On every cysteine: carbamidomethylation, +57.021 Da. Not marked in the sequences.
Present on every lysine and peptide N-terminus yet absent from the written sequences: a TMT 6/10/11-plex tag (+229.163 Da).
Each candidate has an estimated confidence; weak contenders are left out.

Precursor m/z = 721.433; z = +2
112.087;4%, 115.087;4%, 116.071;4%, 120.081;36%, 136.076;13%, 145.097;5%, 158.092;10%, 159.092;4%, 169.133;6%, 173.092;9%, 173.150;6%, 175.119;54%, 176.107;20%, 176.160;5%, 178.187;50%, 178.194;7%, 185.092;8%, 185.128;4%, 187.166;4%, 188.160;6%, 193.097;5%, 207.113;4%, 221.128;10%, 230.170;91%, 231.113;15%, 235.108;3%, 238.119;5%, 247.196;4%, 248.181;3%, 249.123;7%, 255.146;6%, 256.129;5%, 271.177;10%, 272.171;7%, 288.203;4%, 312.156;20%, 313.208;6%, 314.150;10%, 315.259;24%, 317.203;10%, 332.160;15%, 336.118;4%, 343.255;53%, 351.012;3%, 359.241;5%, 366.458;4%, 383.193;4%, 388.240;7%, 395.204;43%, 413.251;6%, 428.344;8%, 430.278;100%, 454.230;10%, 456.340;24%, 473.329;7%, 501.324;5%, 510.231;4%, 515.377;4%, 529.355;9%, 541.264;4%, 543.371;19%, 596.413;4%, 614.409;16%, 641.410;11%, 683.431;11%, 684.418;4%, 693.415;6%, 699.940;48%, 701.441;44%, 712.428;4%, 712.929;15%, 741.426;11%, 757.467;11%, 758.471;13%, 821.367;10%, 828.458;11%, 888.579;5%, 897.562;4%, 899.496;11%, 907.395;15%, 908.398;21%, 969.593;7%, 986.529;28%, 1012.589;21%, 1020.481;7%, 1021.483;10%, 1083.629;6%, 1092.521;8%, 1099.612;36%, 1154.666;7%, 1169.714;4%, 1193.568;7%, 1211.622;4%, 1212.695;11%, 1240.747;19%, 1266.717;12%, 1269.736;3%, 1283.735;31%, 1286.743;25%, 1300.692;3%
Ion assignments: 175.12: y1, 288.20: y2, 359.24: y3, 430.28: y4, 741.43: y7, 828.46: y8, 899.50: y9, 986.53: y10, 1099.61: y11, 343.26: b1, 456.34: b2, 543.37: b3, 614.41: b4, 701.44: b5, 897.56: b7, 1012.59: b8, 1083.63: b9, 1154.67: b10, 158.09: y1-NH3, 271.18: y2-NH3, 413.25: y4-NH3, 683.43: b5-H2O, 315.26: a1, 428.34: a2, 515.38: a3, 712.43: precursor-H2O++, 238.12: int(ASP-H2O), 256.13: int(ASP), 312.16: int(PVD), 383.19: int(PVDA), 454.23: int(PVDAA), 112.09: imm(R-NH3), 230.17: whole tag
Candidates, best first:
1) LLSASPVDAAIR, probability 99%
Modified residues: only the fixed ones; Molecular formula: C61[13C]4H113N16[15N]O19; Calculated monoisotopic mass: 1440.8503 Da; Matched intensity: 49%; Bond coverage: 10 of 11; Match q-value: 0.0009; From protein: Aladin (AAAS, Q9NRG9); Order not shown by the fragments: P6-V7

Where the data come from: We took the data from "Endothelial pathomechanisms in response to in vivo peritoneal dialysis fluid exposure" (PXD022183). The sample comes from Homo sapiens. Digest: trypsin. Fragmentation by HCD; spectra measured on Q Exactive.